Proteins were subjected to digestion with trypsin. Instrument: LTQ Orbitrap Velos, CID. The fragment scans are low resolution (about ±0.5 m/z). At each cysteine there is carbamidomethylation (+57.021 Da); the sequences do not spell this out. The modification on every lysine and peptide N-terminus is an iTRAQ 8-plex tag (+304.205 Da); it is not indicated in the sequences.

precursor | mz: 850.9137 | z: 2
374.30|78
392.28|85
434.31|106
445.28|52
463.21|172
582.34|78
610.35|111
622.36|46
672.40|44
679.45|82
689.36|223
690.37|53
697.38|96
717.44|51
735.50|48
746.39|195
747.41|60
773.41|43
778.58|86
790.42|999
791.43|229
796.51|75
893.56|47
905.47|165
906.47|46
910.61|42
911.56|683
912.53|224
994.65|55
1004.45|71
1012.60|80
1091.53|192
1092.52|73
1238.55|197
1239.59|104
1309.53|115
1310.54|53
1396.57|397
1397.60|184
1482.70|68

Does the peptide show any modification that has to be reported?
No, nothing to report.

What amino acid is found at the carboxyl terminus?
Arginine (R).

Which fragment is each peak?
- 790.42: y6
- 911.56: b6
- 791.43: y6+i
- 912.53: b6+i
- 689.36: y5
- 1238.55: y10
- 1091.53: y9
- 463.21: y3
- 905.47: y7
- 1309.53: y11
- 610.35: b3
- 1239.59: y10+i
- 697.38: b4
- 778.58: b5-H2O
- 392.28: b1
- 679.45: b4-H2O
- 1012.60: b7
- 582.34: a3
- 796.51: b5
- 1092.52: y9+i
- 1004.45: y8
- 994.65: b7-H2O
- 690.37: y5+i
- 1310.54: y11+i
- 893.56: b6-H2O
- 906.47: y7+i
- 672.40: y5-NH3
- 773.41: y6-NH3

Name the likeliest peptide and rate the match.
SAFSVDTPEQCR
Confidence in the match: very strong, 99%
Runners-up: none